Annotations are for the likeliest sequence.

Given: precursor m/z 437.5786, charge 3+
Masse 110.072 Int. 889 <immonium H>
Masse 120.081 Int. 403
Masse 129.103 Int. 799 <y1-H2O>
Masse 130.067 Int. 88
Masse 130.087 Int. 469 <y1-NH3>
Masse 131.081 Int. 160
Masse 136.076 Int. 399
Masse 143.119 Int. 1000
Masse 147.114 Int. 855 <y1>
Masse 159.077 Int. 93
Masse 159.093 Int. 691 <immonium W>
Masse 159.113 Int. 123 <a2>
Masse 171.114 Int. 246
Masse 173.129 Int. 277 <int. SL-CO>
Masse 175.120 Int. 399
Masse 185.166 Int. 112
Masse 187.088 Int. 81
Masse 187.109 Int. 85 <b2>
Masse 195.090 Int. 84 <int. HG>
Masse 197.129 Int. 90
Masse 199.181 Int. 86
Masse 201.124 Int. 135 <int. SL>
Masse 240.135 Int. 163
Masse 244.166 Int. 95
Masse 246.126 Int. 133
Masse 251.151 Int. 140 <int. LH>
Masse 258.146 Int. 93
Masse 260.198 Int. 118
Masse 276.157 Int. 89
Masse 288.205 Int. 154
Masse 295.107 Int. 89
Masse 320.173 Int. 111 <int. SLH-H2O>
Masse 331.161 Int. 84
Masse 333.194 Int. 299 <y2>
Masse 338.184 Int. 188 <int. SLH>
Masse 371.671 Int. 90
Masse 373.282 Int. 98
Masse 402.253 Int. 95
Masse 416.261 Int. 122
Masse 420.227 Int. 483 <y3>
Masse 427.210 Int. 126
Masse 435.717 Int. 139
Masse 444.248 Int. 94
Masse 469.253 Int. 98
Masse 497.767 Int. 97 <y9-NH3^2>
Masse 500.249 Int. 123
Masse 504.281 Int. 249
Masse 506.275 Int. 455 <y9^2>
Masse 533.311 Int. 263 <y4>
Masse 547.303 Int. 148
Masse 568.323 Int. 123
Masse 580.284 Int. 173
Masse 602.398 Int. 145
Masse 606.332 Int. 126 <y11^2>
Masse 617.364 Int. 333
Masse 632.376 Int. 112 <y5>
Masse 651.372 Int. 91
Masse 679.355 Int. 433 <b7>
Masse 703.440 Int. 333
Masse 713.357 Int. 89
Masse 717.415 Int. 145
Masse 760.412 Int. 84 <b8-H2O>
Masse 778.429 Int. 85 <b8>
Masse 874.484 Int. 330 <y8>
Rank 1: VSLHGGQVLSWK 0.99
PTMs: none | Molecular formula: C60H95N17O16 | Theoretical neutral mass: 1309.7143 Da | Mass error: -0.2 ppm | Intensity explained: 52% | Cleavages seen: 9 of 11 | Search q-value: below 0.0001 | Measured neutral mass: 1309.714 Da | Residues the ladder does not order: G5-Q7

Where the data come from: enzyme=trypsin. Method used for fragmentation: HCD.